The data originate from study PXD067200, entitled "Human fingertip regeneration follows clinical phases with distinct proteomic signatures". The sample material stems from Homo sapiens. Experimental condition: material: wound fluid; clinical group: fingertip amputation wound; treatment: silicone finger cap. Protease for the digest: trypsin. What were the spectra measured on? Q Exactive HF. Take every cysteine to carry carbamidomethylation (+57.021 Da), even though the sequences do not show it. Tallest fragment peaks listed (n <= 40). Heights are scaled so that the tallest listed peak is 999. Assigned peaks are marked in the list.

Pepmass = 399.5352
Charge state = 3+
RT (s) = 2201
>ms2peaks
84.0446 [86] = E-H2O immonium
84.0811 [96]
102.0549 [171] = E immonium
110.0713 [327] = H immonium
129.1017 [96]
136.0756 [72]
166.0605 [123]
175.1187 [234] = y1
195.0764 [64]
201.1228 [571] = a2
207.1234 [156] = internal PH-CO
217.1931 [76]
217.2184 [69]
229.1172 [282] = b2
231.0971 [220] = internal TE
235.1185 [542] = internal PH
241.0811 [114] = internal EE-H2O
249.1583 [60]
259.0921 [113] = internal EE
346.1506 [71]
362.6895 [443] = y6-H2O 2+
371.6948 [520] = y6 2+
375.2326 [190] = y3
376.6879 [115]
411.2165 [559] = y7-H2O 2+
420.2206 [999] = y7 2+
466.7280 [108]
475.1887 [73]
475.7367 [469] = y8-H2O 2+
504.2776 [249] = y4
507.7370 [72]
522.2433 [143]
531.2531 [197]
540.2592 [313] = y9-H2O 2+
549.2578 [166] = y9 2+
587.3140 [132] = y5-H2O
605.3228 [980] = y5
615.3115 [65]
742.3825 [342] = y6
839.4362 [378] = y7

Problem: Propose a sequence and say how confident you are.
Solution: VEEPHTETVR
Reliability: 99%

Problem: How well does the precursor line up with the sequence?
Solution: The m/z calculates to 399.5350, so the error is +0.4 ppm.

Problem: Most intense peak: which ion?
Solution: Assignment for m/z 420.2206: y7 2+, i.e. the last 7 residues (PHTETVR), charge 2+.

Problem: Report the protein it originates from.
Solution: Alpha-2-macroglobulin (A2M, P01023), residues 723 to 732.

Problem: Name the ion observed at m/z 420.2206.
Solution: The peak at m/z 420.2206 belongs to y7 2+, i.e. the last 7 residues (PHTETVR), charge 2+.